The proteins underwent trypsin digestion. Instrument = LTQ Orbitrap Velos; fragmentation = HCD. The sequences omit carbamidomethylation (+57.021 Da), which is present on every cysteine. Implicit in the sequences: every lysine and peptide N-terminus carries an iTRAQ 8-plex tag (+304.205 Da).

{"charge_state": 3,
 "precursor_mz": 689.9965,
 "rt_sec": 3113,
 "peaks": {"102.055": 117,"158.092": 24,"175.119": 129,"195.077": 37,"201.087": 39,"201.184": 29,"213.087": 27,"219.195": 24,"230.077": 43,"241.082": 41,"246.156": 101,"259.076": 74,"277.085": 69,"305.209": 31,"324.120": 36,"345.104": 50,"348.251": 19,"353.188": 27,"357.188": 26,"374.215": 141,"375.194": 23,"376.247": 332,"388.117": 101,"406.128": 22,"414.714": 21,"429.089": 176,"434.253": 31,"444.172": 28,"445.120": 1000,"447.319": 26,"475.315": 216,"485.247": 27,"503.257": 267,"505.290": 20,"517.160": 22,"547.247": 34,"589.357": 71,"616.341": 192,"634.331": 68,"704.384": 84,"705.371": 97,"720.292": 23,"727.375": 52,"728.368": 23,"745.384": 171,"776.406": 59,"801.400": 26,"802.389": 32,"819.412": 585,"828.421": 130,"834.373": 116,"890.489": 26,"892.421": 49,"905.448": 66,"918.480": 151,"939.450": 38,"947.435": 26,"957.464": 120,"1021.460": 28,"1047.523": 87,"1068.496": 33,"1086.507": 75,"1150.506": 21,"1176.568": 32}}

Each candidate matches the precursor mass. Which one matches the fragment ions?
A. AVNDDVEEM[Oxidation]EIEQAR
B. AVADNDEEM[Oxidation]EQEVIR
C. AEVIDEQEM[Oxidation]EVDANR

The peptide is AVNDDVEEM[Oxidation]EIEQAR (A).

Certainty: confident
Fragment assignments: b5 819.412 | b1 376.247 | y4 503.257 | b2 475.315 | y5 616.341 | y6 745.384 | b6 918.480 | y3 374.215 | y7-CH4SO 828.421 | y1 175.119 | y8-CH4SO 957.464 | imm. E 102.055 | y2 246.156 | int EEM[Oxidation]-H2O 388.117 | b7 1047.523 | b4 704.384 | y9-CH4SO 1086.507 | int EM[Oxidation]-H2O 259.076 | b3 589.357 | int EM[Oxidation] 277.085 | y6-H2O 727.375 | int NDD 345.104 | y7 892.421 | int ND 230.077 | b5-NH3 802.389 | b8 1176.568 | tag ion 305.209 | int VNDD 444.172 | y8 1021.460 | y4-H2O 485.247 | a2 447.319 | a6 890.489 | b5-H2O 801.400 | y3-NH3 357.188 | y1-NH3 158.092 | y6-H2O M+1 728.368 | int EEM[Oxidation] 406.128 | y9 1150.506 | a1 348.251